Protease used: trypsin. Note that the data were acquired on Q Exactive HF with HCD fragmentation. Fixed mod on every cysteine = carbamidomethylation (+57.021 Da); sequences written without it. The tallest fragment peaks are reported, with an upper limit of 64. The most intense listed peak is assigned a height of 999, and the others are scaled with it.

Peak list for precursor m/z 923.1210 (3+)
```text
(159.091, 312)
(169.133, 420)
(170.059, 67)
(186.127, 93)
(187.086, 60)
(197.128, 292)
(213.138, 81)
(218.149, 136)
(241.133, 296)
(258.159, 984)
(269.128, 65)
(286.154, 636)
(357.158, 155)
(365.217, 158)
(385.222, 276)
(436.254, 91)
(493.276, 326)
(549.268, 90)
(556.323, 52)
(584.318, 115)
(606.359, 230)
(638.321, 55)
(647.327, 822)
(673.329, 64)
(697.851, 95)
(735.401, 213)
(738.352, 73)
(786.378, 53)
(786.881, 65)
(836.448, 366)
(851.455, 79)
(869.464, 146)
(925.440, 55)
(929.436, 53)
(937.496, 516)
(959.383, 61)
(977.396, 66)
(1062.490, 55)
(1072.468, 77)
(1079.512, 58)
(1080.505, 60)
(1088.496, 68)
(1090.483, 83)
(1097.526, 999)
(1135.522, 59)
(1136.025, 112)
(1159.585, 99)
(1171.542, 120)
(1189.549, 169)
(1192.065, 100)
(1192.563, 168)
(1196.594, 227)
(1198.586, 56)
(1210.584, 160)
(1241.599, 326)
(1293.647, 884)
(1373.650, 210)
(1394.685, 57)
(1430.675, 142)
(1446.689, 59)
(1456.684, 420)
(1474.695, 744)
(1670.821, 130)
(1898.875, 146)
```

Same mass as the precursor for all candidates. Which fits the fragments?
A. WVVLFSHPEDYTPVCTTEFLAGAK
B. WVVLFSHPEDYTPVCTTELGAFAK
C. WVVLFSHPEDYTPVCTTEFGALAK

Option B. Matched b and y ion counts: 24 for A, 27 for B and 24 for C.

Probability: 99%
Ions assigned:
- y10, 1097.526
- a2, 258.159
- y12, 1293.647
- y12 2+, 647.327
- b12, 1474.695
- b2, 286.154
- y9, 937.496
- int PV-CO, 169.133
- b12-H2O, 1456.684
- y8, 836.448
- y22 2+, 1241.599
- y5, 493.276
- imm. W, 159.091
- int PV, 197.128
- b3, 385.222
- y6, 606.359
- y11, 1196.594
- y7, 735.401
- b11, 1373.650
- y21 2+ isotope, 1192.563
- b10, 1210.584
- y3, 365.217
- int PVC, 357.158
- b7, 869.464
- y17, 1898.875
- y2, 218.149
- b14, 1670.821
- y20 2+ isotope, 1136.025
- y21 2+, 1192.065
- y13 2+, 697.851
- y4, 436.254
- y10 2+, 549.268
- b7-H2O, 851.455
- b13 2+ isotope, 786.881
- y10-NH3, 1080.505
- y20 2+, 1135.522
- y10-H2O, 1079.512
- y13, 1394.685
- y12-H2O 2+, 638.321
- b13 2+, 786.378